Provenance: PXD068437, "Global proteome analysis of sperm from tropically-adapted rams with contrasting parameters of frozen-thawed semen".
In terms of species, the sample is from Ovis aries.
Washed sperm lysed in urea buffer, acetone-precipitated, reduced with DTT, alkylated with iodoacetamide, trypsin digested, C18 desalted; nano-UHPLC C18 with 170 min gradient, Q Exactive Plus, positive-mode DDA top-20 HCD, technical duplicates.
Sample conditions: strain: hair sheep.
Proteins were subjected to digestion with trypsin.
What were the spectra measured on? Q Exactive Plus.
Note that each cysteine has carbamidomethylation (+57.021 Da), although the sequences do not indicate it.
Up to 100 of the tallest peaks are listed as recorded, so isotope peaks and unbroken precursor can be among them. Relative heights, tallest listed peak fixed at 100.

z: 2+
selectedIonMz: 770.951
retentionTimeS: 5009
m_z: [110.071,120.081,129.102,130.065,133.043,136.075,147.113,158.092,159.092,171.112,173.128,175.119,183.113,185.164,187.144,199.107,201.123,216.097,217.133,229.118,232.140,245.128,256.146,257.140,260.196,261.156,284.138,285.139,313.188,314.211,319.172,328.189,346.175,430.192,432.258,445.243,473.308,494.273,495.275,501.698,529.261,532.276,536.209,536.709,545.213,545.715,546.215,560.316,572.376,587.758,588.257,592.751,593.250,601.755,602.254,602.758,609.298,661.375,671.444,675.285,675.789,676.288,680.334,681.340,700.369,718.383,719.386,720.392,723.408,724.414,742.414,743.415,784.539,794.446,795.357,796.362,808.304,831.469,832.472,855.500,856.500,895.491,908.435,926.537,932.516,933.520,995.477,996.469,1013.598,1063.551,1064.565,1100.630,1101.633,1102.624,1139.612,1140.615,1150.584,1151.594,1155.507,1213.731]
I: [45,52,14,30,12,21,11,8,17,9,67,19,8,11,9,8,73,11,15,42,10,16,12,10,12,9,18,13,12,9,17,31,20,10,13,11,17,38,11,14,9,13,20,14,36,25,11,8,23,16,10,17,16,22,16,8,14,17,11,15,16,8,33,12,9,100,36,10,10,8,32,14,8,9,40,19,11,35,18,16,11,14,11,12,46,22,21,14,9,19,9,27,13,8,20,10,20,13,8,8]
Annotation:
y1 +K 147.113
y2 +L 260.196
y4 +NV 473.308
y5 +V 572.376
y6 +V 671.444
y9 +NDL 1013.598
y10 +S 1100.630
b2 +LD 229.118
b3 +V 328.189
y1-18 129.102
a2 201.123
y10 M+1 1101.633
Best candidate: LDVLSNDLVVNVLK - high, 99%
Molecular formula: C69H121N17O22 | Backbone bonds with an ion: 9 of 13 | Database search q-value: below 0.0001